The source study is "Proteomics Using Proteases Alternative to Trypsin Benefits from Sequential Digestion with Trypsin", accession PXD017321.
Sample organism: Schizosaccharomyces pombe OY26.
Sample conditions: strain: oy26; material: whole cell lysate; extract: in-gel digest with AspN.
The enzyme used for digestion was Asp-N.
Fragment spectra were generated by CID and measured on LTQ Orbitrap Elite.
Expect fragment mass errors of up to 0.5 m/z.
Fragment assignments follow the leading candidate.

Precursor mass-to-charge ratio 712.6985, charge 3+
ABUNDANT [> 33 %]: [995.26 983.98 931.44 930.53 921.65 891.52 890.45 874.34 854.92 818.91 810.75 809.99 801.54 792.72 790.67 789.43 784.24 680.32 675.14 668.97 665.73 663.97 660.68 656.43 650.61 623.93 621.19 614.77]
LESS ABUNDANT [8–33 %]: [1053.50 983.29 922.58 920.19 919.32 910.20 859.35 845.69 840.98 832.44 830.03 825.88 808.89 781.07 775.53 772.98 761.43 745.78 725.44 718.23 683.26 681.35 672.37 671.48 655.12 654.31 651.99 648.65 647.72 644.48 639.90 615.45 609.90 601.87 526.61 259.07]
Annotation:
mz,ion
718.23,y6
789.43,y7 +A
890.45,y8 +T
1053.50,y9 +Y
647.72,y11^2 +QL
854.92,y14^2 +KRE
919.32,y15^2 +E
983.98,y16^2 +E
623.93,b10^2
745.78,b13^2 +TAA
809.99,b14^2 +E
874.34,b15^2 +K
930.53,b16^2 +I
995.26,b17^2 +E
663.97,b17^3
259.07,y2-H2O
891.52,y8 13C
Top hit: AVEEKREQLYTAAEKIEE
Reliability: weak
Other candidates: AVEEKREQIYTAAEKIEE [weak]
Measured neutral mass: 2135.074 Da